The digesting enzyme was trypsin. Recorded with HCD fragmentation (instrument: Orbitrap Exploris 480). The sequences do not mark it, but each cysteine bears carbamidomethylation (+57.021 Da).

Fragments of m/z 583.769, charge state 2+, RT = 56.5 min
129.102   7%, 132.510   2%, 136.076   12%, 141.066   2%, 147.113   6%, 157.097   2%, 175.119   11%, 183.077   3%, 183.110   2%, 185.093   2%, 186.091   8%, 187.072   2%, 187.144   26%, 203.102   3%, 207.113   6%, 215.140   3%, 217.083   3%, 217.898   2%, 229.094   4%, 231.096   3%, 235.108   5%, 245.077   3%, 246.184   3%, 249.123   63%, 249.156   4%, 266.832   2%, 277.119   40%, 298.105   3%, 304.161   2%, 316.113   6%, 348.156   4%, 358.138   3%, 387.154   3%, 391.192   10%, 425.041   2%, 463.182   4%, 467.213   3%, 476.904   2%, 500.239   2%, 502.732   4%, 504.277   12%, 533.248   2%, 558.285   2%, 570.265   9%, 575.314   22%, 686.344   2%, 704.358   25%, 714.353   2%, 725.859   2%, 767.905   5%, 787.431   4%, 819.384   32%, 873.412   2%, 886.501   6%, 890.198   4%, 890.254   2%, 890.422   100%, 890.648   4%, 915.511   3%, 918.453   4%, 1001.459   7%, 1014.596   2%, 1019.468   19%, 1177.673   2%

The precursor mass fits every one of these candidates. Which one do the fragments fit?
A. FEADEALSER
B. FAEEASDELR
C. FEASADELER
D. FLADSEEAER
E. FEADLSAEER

Candidate A. Matched fragment ions of the b and y series: 12 for A, 4 for B, 7 for C, 3 for D and 9 for E.

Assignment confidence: 0.99
Matched peaks:
| m/z | ion |
|---|---|
| 175.119 | y1 |
| 187.072 | int. AD |
| 217.083 | int. SE |
| 245.077 | int. DE |
| 249.123 | a2 |
| 277.119 | b2 |
| 298.105 | int. EAD-18 |
| 304.161 | y2 |
| 316.113 | int. EAD |
| 348.156 | b3 |
| 387.154 | int. ADEA |
| 391.192 | y3 |
| 463.182 | b4 |
| 504.277 | y4 |
| 558.285 | y5-17 |
| 575.314 | y5 |
| 686.344 | y6-18 |
| 704.358 | y6 |
| 819.384 | y7 |
| 890.422 | y8 |
| 1001.459 | y9-18 |
| 1019.468 | y9 |